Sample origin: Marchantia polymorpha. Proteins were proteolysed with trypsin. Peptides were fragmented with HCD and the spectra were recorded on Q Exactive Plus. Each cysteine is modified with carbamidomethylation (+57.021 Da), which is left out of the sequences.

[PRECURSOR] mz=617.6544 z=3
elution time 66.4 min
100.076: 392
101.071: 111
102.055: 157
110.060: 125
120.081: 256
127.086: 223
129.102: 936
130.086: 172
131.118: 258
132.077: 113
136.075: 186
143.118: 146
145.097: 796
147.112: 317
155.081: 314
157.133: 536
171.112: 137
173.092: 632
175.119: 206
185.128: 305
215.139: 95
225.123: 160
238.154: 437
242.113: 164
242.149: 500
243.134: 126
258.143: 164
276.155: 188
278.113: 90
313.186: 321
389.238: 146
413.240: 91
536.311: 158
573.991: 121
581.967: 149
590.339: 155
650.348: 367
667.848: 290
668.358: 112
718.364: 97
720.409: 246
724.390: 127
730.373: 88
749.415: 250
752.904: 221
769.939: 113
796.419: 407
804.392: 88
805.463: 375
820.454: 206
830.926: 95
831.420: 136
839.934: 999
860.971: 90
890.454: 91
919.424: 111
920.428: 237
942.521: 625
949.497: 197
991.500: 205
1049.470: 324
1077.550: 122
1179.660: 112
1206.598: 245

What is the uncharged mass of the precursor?
1849.941 Da = 3 × (m/z − 1.00728).

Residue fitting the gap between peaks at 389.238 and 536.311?
Peak-to-peak difference 147.073; matches phenylalanine (F), residue mass 147.068.

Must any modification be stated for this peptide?
Modifications to report: none.

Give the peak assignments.
y1 +K at 147.112; y2 +E at 276.155; y3 +L at 389.238; y4 +F at 536.311; y5 +N at 650.348; y6 +V at 749.415; y7 +A at 820.454; y8 +E at 949.497; y9 +Q at 1077.550; y10 +E at 1206.598; y11^2+ +K at 667.848; y12^2+ +L at 724.390; y13^2+ +G at 752.904; y14^2+ +S at 796.419; y15^2+ +S at 839.934; y16^2+ +T at 890.454; b2 +AT at 173.092; y1-H2O at 129.102; y1-NH3 at 130.086; y2-H2O at 258.143; y15-H2O^2+ at 830.926; y15-NH3^2+ at 831.420; b2-H2O at 155.081; b3-H2O at 242.113; a2 at 145.097; int GL-CO at 143.118; int GL at 171.112; int LE-CO at 215.139; int LE-H2O at 225.123; int LE at 243.134; Imm-Q at 101.071; Imm-E at 102.055; Imm-F at 120.081

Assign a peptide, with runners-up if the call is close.
ATSSGLKEQEAVNFLEK
Certainty: very high, 99%